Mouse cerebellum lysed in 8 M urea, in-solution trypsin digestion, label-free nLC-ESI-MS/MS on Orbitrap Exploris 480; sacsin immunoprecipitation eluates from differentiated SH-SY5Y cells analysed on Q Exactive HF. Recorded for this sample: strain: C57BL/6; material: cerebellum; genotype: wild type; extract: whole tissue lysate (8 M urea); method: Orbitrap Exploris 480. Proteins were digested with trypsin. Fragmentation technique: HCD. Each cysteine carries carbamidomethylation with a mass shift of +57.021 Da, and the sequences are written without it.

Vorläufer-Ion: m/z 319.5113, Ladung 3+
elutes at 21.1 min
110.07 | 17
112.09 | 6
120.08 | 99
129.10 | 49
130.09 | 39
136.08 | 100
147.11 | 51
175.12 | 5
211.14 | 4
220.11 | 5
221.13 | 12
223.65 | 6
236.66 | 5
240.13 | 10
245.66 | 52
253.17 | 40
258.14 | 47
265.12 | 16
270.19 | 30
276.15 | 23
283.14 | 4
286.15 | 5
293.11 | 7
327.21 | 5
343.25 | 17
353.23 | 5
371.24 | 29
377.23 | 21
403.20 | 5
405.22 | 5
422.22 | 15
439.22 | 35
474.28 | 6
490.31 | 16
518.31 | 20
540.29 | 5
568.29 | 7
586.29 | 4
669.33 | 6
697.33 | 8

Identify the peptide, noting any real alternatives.
#1 LRTFYEK	99%

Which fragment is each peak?
136.08 (immonium Y); 120.08 (immonium F); 147.11 (y1); 129.10 (y1-H2O); 258.14 (y2-H2O); 253.17 (b2-NH3); 130.09 (y1-NH3); 439.22 (y3); 270.19 (b2); 371.24 (b3); 276.15 (y2); 518.31 (b4); 343.25 (a3); 265.12 (internal YE-CO); 490.31 (a4); 422.22 (y6++); 568.29 (internal RTFY); 293.11 (internal YE); 112.09 (immonium R-NH3); 353.23 (b3-H2O); 405.22 (internal RTF); 220.11 (y3++); 586.29 (y4)